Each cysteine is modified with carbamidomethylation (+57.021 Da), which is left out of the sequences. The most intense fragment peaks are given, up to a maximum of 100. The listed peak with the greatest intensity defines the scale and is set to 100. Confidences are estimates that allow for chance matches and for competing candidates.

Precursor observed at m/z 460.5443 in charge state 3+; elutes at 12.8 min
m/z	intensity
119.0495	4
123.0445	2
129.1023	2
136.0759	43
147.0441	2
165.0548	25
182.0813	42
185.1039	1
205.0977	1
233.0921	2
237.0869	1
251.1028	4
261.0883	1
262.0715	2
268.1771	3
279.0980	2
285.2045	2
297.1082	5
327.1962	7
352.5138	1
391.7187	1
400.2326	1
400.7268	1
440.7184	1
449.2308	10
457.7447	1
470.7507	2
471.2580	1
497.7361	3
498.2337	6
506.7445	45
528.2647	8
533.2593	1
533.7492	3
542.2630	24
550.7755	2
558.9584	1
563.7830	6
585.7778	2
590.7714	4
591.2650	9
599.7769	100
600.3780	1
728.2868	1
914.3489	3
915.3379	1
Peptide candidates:
  KRPRDEDDADY (secure, 99%)
Mods: none | Formula: C56H86N18O23 | Monoisotopic mass: 1378.6113 Da | Intensity explained: 80% | Bonds covered: 7 of 10 | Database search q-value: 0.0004 | Protein: DNA topoisomerase 1 (TOP1, P11387) | Residues: 137-147 | Taxon: Homo sapiens | Measured neutral mass: 1378.611 Da | Residues the ladder does not order: K1-R2, P3-D5
Marked peaks:
- 136.0759: immonium Y
- 182.0813: y1
- 268.1771: b2-NH3
- 279.0980: y2-H2O
- 285.2045: b2
- 297.1082: y2
- 327.1962: b5^2+
- 391.7187: b6^2+
- 440.7184: b7-NH3^2+
- 449.2308: b7^2+
- 497.7361: b8-H2O^2+
- 498.2337: b8-NH3^2+
- 506.7445: b8^2+
- 533.2593: b9-H2O^2+
- 533.7492: b9-NH3^2+
- 542.2630: b9^2+
- 590.7714: b10-H2O^2+
- 591.2650: b10-NH3^2+
- 599.7769: b10^2+
- 728.2868: int(PRDEDD)

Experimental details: The sample under study is from Homo sapiens. Recorded for this sample: material: prefrontal cortex, sarkosyl-insoluble filament extract; clinical group: FTLD-TDP type C; extract: sarkosyl-insoluble, chymotrypsin digest; fraction: 5. The digestion used chymotrypsin. MS2 spectra: HCD, acquired on Q Exactive Plus.